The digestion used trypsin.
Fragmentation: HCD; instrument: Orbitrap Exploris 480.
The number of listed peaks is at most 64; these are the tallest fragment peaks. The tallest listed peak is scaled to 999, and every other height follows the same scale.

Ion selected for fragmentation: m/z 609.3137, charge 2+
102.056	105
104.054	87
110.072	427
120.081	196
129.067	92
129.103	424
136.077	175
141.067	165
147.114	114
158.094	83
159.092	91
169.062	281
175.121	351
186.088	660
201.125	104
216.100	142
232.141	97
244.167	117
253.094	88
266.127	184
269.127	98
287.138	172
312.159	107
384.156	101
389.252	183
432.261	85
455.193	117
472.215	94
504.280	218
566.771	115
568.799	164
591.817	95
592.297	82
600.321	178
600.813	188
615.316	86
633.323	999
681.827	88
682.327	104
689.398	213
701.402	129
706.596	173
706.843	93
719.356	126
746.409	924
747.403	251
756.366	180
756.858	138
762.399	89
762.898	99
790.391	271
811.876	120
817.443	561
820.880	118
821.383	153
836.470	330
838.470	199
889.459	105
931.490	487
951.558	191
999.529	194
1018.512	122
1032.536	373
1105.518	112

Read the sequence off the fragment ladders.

In neutral form, the 2+ precursor at m/z 609.3137 has a mass of 1216.613 Da.

The y ions, taken from the C-terminus, build up from water plus a proton (19.018):
y1 175.121: +156.103 = R
y3 389.252: +214.131 = perhaps L/I + T (order unknown)
y4 504.280: +115.028 = D
y5 633.323: +129.043 = E
y6 746.409: +113.086 = L/I
y7 817.443: +71.034 = A
y8 931.490: +114.047 = N
y9 1032.536: +101.046 = T
Delta mass, final y ion to intact peptide (MH+): 185.08 = perhaps A + N, or G + Q (order unknown)

Starting from a proton (1.007), the b series reads from the N-terminus:
b2 186.088: +185.081 = perhaps A + N, or G + Q (order unknown)
b3 287.138: +101.050 = T
b5 472.215: +185.077 = perhaps A + N, or G + Q (order unknown)

Putting the steps together: <gap 185.081>TNALED<gap 214.131>R. This is not a full sequence. Mass does not tell L from I, so L stands for either.

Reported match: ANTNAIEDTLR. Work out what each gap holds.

185.081 = AN (calculated 185.080)
214.131 = TL (calculated 214.132)
Whole peptide: calculated 1216.605 Da, measured 1216.613.

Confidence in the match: 99%
Ions assigned:
immonium E	102.056
a2	158.094
b2-NH3	169.062
y1	175.121
b2	186.088
internal NT	216.100
b3-H2O	269.127
b3	287.138
b4-NH3	384.156
y3	389.252
b5-NH3	455.193
b5	472.215
y4	504.280
y5-H2O	615.316
y5	633.323
y6	746.409
y7	817.443
y8	931.490
y9	1032.536
Likely co-fragmented peptide: GQEMEDHYFGSLKER (3+), giving y3 432.261, y6 689.398, y7 836.470, y8 999.529